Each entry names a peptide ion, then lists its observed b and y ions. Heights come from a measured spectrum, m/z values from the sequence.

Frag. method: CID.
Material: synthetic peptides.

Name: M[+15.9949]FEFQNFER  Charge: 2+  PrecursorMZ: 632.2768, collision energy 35
```text
175.12	1 <y1>
283.14	1 <y4++>
295.11	342 <b2>
304.16	135 <y2>
347.17	4 <y5++>
420.70	13 <y6++>
424.15	508 <b3>
451.23	191 <y3>
485.22	17 <y7++>
558.76	6 <y8++>
565.27	454 <y4>
571.22	153 <b4>
693.33	433 <y5>
699.28	114 <b5>
813.32	58 <b6>
840.40	1000 <y6>
960.39	60 <b7>
969.44	687 <y7>
1089.43	66 <b8>
1116.51	55 <y8>
```

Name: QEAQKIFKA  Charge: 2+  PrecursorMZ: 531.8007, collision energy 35
```text
218.15	95 <y2>
258.11	56 <b2>
293.15	2 <b5++>
329.15	46 <b3>
365.22	128 <y3>
367.73	16 <y6++>
403.25	56 <y7++>
423.23	4 <b7++>
457.20	50 <b4>
467.77	29 <y8++>
478.30	1000 <y4>
487.28	257 <b8++>
585.30	16 <b5>
606.40	84 <y5>
698.38	58 <b6>
734.46	33 <y6>
805.49	175 <y7>
845.45	91 <b7>
934.54	8 <y8>
973.55	4 <b8>
```

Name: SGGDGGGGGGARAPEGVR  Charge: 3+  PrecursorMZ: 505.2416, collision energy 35
```text
145.06	15 <b2>
166.11	1 <y3++>
175.12	5 <y1>
202.08	50 <b3>
274.19	1 <y2>
279.16	14 <y5++>
314.67	3 <y6++>
317.11	151 <b4>
331.21	16 <y3>
374.13	30 <b5>
392.72	23 <y7++>
428.24	15 <y8++>
431.15	18 <b6>
443.69	10 <b12++>
460.25	6 <y4>
479.21	32 <b13++>
485.26	65 <y10++>
488.17	21 <b7>
513.78	84 <y11++>
542.29	324 <y12++>
545.20	5 <b8>
557.30	28 <y5>
570.80	241 <y13++>
592.26	8 <b15++>
599.31	1000 <y14++>
602.22	3 <b9>
620.77	1 <b16++>
628.34	14 <y6>
656.82	284 <y15++>
659.24	2 <b10>
670.30	3 <b17++>
685.33	464 <y16++>
713.84	84 <y17++>
730.28	3 <b11>
784.44	1 <y7>
855.48	1 <y8>
886.38	1 <b12>
957.41	2 <b13>
1140.59	1 <y13>
```

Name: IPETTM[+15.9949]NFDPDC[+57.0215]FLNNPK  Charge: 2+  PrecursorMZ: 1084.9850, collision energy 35
```text
340.19	13 <b3>
358.21	27 <y3>
441.23	18 <b4>
472.25	43 <y4>
542.28	10 <b5>
552.76	6 <y9++>
585.34	42 <y5>
610.27	1 <y10++>
683.81	3 <y11++>
689.32	29 <b6>
732.40	37 <y6>
740.83	13 <y12++>
803.36	44 <b7>
814.35	15 <y13++>
864.87	9 <y14++>
892.43	217 <y7>
915.40	32 <y15++>
950.43	82 <b8>
1007.46	27 <y8>
1028.44	281 <y17++>
1065.46	620 <b9>
1104.51	1000 <y9>
1162.51	3 <b10>
1219.54	338 <y10>
1277.54	91 <b11>
1366.61	124 <y11>
1437.57	15 <b12>
1480.65	121 <y12>
1584.63	40 <b13>
1627.69	76 <y13>
1697.72	41 <b14>
1728.74	42 <y14>
1811.76	33 <b15>
1829.78	36 <y15>
1925.80	59 <b16>
1958.83	10 <y16>
```

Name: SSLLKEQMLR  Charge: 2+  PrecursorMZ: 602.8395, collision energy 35
```text
175.07	48 <b2>
175.12	48 <y1>
265.17	5 <b5++>
288.16	242 <b3>
288.20	242 <y2>
401.24	149 <b4>
402.72	163 <y6++>
419.24	124 <y3>
459.24	252 <b8++>
459.27	252 <y7++>
515.78	393 <b9++>
515.81	393 <y8++>
529.33	88 <b5>
547.30	371 <y4>
559.32	330 <y9++>
658.38	151 <b6>
676.34	1000 <y5>
786.44	47 <b7>
804.44	883 <y6>
917.48	325 <b8>
917.52	325 <y7>
1030.56	112 <b9>
1030.61	112 <y8>
1117.64	9 <y9>
```

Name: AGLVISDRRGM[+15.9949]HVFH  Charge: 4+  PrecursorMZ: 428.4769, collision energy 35
```text
129.07	15 <b2>
152.08	1 <y2++>
156.08	83 <y1>
180.43	1 <y4+++>
229.44	11 <y5+++>
242.15	37 <b3>
248.45	6 <y6+++>
270.14	17 <y4++>
303.15	23 <y2>
341.22	26 <b4>
343.66	7 <y5++>
352.52	70 <y8+++>
372.17	74 <y6++>
391.55	4 <b11+++>
402.21	14 <y3>
419.87	105 <y10+++>
437.23	3 <b12+++>
450.22	63 <y7++>
454.30	3 <b5>
457.56	289 <y11+++>
470.25	8 <b13+++>
484.79	18 <b9++>
490.59	683 <y12+++>
513.30	19 <b10++>
519.28	30 <b14+++>
528.27	859 <y8++>
528.28	859 <y13+++>
539.27	15 <y4>
541.33	26 <b6>
547.29	1000 <y14+++>
585.78	7 <y9++>
629.30	11 <y10++>
655.34	8 <b12++>
656.36	17 <b7>
685.84	2 <y11++>
686.31	2 <y5>
704.88	12 <b13++>
735.38	1 <y12++>
743.33	28 <y6>
812.46	2 <b8>
```

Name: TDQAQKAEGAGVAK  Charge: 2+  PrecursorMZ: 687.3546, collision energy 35
```text
217.08	27 <b2>
218.15	104 <y2>
316.17	3 <y7++>
317.22	31 <y3>
345.14	107 <b3>
351.69	7 <y8++>
372.19	13 <b7++>
374.24	99 <y4>
415.74	13 <y9++>
416.18	154 <b4>
445.28	46 <y5>
465.22	11 <b9++>
479.77	15 <y10++>
500.74	11 <b10++>
502.30	379 <y6>
515.29	80 <y11++>
529.25	52 <b11++>
544.24	132 <b5>
579.32	1000 <y12++>
614.30	52 <b13++>
631.34	268 <y7>
636.83	134 <y13++>
672.33	56 <b6>
702.38	615 <y8>
743.37	133 <b7>
830.47	507 <y9>
872.41	212 <b8>
929.43	34 <b9>
958.53	251 <y10>
1000.47	55 <b10>
1029.57	273 <y11>
1057.49	75 <b11>
1156.56	174 <b12>
1157.63	112 <y12>
1227.60	110 <b13>
1272.65	1 <y13>
```

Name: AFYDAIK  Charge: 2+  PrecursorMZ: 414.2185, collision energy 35
```text
147.11	13 <y1>
219.11	282 <b2>
260.20	6 <y2>
305.17	6 <y5++>
331.23	12 <y3>
378.70	35 <y6++>
382.18	15 <b3>
446.26	50 <y4>
497.20	7 <b4>
568.24	11 <b5>
609.32	1000 <y5>
681.32	23 <b6>
756.39	35 <y6>
```

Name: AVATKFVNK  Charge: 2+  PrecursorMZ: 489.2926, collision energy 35
```text
147.11	18 <y1>
171.11	138 <b2>
236.15	1 <b5++>
242.15	46 <b3>
254.15	3 <y4++>
261.16	72 <y2>
309.68	8 <b6++>
318.20	28 <y5++>
343.20	54 <b4>
359.22	1 <b7++>
360.22	47 <y3>
368.72	65 <y6++>
404.24	1000 <y7++>
416.24	4 <b8++>
453.77	153 <y8++>
471.29	145 <b5>
507.29	205 <y4>
618.36	48 <b6>
635.39	140 <y5>
717.43	75 <b7>
736.44	214 <y6>
807.47	570 <y7>
831.47	59 <b8>
906.54	4 <y8>
```

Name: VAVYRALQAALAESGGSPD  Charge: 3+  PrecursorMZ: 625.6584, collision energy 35
```text
231.10	1000 <y2>
270.18	11 <b3>
295.18	6 <b5++>
318.13	45 <y3>
375.15	27 <y4>
387.24	9 <b7++>
432.17	154 <y5>
433.24	64 <b4>
451.27	116 <b8++>
486.78	93 <b9++>
519.20	183 <y6>
522.30	605 <b10++>
578.85	503 <b11++>
589.35	82 <b5>
614.36	433 <b12++>
648.25	325 <y7>
660.38	49 <b6>
678.89	453 <b13++>
719.28	376 <y8>
721.87	93 <y15++>
722.40	353 <b14++>
750.91	120 <b15++>
773.47	83 <b7>
779.42	186 <b16++>
803.40	82 <y16++>
832.37	263 <y9>
852.93	78 <y17++>
871.47	297 <b18++>
888.45	49 <y18++>
901.53	35 <b8>
903.41	18 <y10>
972.56	43 <b9>
974.44	28 <y11>
1043.60	76 <b10>
1102.50	8 <y12>
1156.68	45 <b11>
1215.59	2 <y13>
1227.72	21 <b12>
1356.76	8 <b13>
1500.82	1 <b15>
```

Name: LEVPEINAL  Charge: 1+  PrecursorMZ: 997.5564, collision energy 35
```text
317.18	3 <y3>
342.20	14 <b3>
430.27	15 <y4>
439.26	17 <b4>
559.31	4 <y5>
568.30	38 <b5>
656.36	1000 <y6>
681.38	246 <b6>
755.43	182 <y7>
795.42	106 <b7>
866.46	361 <b8>
884.47	13 <y8>
```

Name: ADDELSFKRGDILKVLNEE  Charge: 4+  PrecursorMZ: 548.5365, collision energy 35
```text
187.07	134 <b2>
277.10	78 <y2>
302.10	146 <b3>
366.20	14 <y6++>
391.15	257 <y3>
412.19	281 <b11+++>
422.74	19 <y7++>
429.24	31 <y11+++>
431.14	127 <b4>
449.89	84 <b12+++>
453.71	35 <b8++>
479.28	115 <y8++>
487.58	166 <b13+++>
504.23	70 <y4>
520.96	84 <y13+++>
530.28	511 <b14+++>
531.76	50 <b9++>
549.97	4 <y14+++>
560.28	28 <b10++>
563.31	99 <b15+++>
565.31	21 <y10++>
587.67	523 <y15+++>
601.00	725 <b16+++>
603.30	125 <y5>
630.68	1000 <y16+++>
631.26	1000 <b6>
639.01	272 <b17+++>
643.36	199 <y11++>
674.33	320 <b12++>
730.87	301 <b13++>
731.39	521 <y6>
778.33	73 <b7>
780.94	39 <y13++>
794.92	254 <b14++>
824.46	59 <y14++>
844.45	143 <b15++>
844.48	143 <y7>
881.00	48 <y15++>
901.00	319 <b16++>
906.42	31 <b8>
945.52	19 <y16++>
957.56	240 <y8>
958.02	240 <b17++>
1003.03	6 <y17++>
1022.54	2 <b18++>
1060.55	1 <y18++>
```

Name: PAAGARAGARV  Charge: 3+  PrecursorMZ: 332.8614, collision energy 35
```text
118.09	4 <y1>
169.10	12 <b2>
173.12	1 <y3++>
240.13	4 <b3>
262.65	3 <b6++>
274.19	1 <y2>
297.16	3 <b4>
298.17	2 <b7++>
315.20	15 <y6++>
326.68	1000 <b8++>
345.22	1 <y3>
350.71	29 <y7++>
362.20	1 <b9++>
368.19	1 <b5>
379.23	12 <y8++>
402.25	1 <y4>
414.74	129 <y9++>
440.25	20 <b10++>
450.26	92 <y10++>
473.28	1 <y5>
524.29	1 <b6>
595.33	1 <b7>
629.38	1 <y6>
652.35	1 <b8>
```